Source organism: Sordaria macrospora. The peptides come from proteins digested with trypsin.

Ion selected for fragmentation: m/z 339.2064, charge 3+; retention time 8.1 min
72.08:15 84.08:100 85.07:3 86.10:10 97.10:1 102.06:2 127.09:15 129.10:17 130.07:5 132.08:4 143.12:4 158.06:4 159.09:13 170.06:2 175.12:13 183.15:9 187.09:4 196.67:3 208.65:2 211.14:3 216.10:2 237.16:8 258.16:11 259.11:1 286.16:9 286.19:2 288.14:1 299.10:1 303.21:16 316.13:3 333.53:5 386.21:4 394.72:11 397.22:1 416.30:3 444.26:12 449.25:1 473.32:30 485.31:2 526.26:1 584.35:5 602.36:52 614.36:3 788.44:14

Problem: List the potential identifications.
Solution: KVWEGLKR
Confidence in the match: 99%

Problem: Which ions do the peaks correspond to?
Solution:
72.08 → immonium V
84.08 → immonium K-NH3
86.10 → immonium L/I
102.06 → immonium E
159.09 → immonium W
175.12 → y(1)
208.65 → y(3)++
211.14 → b(2)-NH3
237.16 → y(4)++
258.16 → internal-VW-CO
286.16 → internal-VW
286.19 → y(2)-NH3
288.14 → internal-WE-CO
303.21 → y(2)
316.13 → internal-WE
333.53 → parent-NH3+++
386.21 → y(6)-NH3++
394.72 → y(6)++
397.22 → b(3)-NH3
416.30 → y(3)
444.26 → y(7)++
473.32 → y(4)
526.26 → b(4)-NH3
584.35 → y(5)-H2O
602.36 → y(5)
788.44 → y(6)

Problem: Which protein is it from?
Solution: Acyl-CoA dehydrogenase/oxidase C-terminal domain-containing protein (SMACR_04369, A0A8S8ZDQ1), residues 422 to 429.

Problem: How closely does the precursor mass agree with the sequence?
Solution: The m/z should be 339.2064 in theory, so the error is -0.1 ppm.

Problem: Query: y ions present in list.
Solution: y1, y2, y3, y4, y5, y6 and y7.